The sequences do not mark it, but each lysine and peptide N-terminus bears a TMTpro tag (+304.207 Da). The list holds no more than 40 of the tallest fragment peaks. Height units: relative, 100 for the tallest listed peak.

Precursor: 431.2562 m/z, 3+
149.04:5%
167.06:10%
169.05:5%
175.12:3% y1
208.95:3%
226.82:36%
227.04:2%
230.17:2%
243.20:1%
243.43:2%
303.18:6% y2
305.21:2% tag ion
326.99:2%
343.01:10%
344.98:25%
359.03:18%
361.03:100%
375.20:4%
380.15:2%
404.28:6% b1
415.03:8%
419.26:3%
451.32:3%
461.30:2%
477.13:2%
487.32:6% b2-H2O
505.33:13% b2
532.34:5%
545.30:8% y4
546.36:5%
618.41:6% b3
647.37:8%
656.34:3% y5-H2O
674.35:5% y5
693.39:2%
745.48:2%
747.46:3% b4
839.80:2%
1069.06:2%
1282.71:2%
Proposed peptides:
#1 VTLEIEQR | 0.99
PTMs: only the fixed ones | Theoretical neutral mass: 1290.7468 Da | Mass error: -0.0 ppm | Bonds covered: 6 of 7 | Precursor neutral mass: 1290.747 Da | Residues the ladder does not order: I5-E6

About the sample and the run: The digestion used trypsin. Data acquired on Orbitrap Fusion Lumos.